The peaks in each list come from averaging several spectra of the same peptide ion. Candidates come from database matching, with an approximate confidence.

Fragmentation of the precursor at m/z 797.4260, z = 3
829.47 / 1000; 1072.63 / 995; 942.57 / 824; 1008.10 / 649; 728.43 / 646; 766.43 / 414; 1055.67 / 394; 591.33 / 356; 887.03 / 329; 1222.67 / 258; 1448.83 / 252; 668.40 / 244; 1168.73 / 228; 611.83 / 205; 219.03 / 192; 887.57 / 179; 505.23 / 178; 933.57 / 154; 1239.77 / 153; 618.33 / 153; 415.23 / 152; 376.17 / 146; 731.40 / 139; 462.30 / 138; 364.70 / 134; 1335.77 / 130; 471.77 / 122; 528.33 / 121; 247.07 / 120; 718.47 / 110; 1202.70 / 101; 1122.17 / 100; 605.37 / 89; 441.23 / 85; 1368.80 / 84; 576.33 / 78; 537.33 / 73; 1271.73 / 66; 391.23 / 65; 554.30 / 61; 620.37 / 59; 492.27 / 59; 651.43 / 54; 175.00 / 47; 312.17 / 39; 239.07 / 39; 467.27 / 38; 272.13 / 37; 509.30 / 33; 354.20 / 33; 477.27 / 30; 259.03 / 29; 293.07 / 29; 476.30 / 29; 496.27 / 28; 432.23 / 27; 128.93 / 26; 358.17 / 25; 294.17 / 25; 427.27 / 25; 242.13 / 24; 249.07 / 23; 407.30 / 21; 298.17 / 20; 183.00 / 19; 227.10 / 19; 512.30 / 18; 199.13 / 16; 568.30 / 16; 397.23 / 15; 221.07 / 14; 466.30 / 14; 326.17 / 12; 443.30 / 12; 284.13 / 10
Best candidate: M(+15.99)VEEILKYEALLLTHESSIR
P(correct): 99%
Modifications: oxidation on M1; Share of listed intensity explained: 80%; Organism: Rattus norvegicus; Order not shown by the fragments: S17-R20
Interpreted peaks: {"829.47": "y7", "1072.63": "y18++", "942.57": "y8", "1008.10": "y17++", "728.43": "y6", "766.43": "y13++", "1055.67": "y9", "591.33": "y5", "887.03": "y15++", "1222.67": "b10", "1448.83": "b12", "668.40": "b11++", "1168.73": "y10", "611.83": "b10++", "505.23": "b4", "1239.77": "y11", "618.33": "b5", "415.23": "y7++", "376.17": "b3", "731.40": "b6", "462.30": "y4", "364.70": "y6++", "1335.77": "b11", "471.77": "y8++", "528.33": "y9++", "247.07": "b2", "1122.17": "y19++", "1368.80": "y12", "620.37": "y11++", "477.27": "a4"}

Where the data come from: The biological source of the sample is Rattus norvegicus. MS/MS fragmentation: CID. Fragment masses are of low resolution, good to about 0.5 m/z.